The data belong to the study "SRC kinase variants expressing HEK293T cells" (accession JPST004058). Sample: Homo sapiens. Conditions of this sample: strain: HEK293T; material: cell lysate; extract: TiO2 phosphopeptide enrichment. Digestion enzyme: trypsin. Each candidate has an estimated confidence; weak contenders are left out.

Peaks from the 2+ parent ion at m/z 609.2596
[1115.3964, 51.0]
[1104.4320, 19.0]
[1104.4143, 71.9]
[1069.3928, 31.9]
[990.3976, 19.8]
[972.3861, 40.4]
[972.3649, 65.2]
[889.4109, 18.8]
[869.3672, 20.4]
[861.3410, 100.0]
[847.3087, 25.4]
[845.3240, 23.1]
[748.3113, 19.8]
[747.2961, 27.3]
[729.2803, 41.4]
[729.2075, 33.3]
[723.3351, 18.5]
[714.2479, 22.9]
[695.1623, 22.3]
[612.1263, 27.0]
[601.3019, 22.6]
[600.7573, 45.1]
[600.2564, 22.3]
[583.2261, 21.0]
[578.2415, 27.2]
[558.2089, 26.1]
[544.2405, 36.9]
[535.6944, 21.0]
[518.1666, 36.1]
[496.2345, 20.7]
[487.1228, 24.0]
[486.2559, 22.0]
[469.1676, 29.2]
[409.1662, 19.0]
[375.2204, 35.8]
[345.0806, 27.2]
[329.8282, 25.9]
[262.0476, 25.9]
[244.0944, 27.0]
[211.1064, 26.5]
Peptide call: LNENY(ph)EEVK
ID confidence: 99%
Modifications: phosphorylation on Y5
Formula: C49H77N12O22P
Mass error: +2.7 ppm
Matched intensity: 34%
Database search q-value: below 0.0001
Species: Homo sapiens
Fragment matches: b2-NH3 at 211.11, y3 at 375.22, y4-H2O at 486.26, internal ENY(ph) at 487.12, prec-H2O 2+ at 600.26, b5 at 714.25, y5-H2O at 729.28, y5 at 747.30, y6 at 861.34, y7-H2O at 972.36, y7 at 990.40, y8 at 1104.43